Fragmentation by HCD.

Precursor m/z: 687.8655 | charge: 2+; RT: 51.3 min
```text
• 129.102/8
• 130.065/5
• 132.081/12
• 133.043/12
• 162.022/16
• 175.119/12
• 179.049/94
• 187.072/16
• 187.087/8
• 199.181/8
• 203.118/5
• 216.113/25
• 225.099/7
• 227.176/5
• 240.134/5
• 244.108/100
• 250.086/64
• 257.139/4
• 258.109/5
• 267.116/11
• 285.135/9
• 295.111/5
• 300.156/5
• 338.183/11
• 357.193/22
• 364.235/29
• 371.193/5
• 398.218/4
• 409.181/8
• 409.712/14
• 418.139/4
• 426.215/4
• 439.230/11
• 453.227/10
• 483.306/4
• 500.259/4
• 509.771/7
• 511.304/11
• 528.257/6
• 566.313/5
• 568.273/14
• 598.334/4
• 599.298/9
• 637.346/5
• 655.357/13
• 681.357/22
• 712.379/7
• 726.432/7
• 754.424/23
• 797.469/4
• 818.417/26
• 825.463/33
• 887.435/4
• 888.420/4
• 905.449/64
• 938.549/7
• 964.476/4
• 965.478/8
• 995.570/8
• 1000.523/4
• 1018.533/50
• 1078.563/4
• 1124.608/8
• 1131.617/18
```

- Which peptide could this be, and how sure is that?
  GWILSHLETYR (99%)

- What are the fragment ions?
  175.119 is y1, 199.181 is internal-IL-CO, 216.113 is a2, 225.099 is internal-SH, 227.176 is internal-IL, 244.108 is b2, 338.183 is y2, 357.193 is b3, 409.712 is y6^2, 439.230 is y3, 453.227 is y7^2, 509.771 is y8^2, 566.313 is y9^2, 568.273 is y4, 681.357 is y5, 818.417 is y6, 887.435 is y7-H2O, 888.420 is y7-NH3, 905.449 is y7, 1000.523 is y8-H2O, 1018.533 is y8, 1131.617 is y9

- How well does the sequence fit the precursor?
  Error +5.3 ppm vs. calculated m/z 687.8619.

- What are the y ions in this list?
  y1, y2, y3, y4, y5, y6, y7, y8 and y9.

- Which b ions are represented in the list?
  b2 and b3.